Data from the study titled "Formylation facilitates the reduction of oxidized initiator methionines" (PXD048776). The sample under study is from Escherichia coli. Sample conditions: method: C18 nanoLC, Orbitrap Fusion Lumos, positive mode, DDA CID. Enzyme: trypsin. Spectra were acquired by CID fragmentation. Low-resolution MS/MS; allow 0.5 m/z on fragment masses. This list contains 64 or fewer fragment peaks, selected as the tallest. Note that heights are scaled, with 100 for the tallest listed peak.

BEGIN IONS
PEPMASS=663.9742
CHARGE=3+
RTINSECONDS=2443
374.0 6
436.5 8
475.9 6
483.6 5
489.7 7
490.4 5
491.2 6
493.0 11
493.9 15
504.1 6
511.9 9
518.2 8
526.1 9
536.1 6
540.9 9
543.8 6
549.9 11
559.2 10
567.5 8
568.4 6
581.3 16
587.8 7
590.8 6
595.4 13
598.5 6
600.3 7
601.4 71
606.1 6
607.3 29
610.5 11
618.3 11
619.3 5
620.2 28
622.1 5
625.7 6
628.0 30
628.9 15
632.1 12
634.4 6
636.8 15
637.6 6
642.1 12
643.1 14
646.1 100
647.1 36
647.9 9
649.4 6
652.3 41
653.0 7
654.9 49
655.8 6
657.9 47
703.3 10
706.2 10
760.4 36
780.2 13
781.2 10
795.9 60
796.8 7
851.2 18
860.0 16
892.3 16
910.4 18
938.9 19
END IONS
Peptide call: not identified
Measured neutral mass: 1988.901 Da